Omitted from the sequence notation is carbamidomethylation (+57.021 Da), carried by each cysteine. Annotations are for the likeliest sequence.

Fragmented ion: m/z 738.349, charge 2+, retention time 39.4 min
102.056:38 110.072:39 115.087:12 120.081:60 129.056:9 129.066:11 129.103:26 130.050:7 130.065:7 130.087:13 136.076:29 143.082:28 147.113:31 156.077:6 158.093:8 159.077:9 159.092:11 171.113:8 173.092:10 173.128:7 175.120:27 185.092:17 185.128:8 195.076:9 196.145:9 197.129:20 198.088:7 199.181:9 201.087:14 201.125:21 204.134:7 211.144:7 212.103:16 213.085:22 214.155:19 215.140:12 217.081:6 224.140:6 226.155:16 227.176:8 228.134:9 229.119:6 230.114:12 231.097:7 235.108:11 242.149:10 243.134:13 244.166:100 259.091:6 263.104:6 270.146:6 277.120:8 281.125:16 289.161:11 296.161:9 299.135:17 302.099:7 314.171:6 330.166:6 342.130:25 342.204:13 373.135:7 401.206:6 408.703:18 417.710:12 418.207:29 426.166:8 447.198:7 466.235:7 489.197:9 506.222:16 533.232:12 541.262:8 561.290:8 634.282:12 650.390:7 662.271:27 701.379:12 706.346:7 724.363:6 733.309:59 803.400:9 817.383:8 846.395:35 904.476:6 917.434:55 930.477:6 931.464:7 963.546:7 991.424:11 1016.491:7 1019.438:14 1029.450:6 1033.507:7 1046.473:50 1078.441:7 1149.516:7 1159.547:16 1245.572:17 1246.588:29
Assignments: y6 at 733.31; y8 at 917.43; y9 at 1046.47; immonium E at 102.06; y7 at 846.40; y3 at 418.21; y11 at 1246.59; b2 at 143.08; y1 at 175.12; y5 at 662.27; b4-H2O at 299.14; b3-H2O at 212.10; y10 at 1159.55; a2 at 115.09; b3 at 230.11; y4 at 533.23; y2 at 289.16; int LEA-H2O at 296.16; b6-H2O at 541.26; y1-NH3 at 158.09; y9-NH3 at 1029.45; int SLEA at 401.21; int LEA at 314.17; int SLE at 330.17
Proposed peptide: AASSLEALAEDENR
Certainty: good
Mods: none; Elemental formula: C59H98N18O26; Calculated mass: 1474.6900 Da; Intensity explained: 35%; Observed mass: 1474.683 Da

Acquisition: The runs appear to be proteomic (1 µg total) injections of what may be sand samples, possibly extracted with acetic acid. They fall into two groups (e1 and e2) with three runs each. enzyme=trypsin. Spectra were acquired by HCD fragmentation.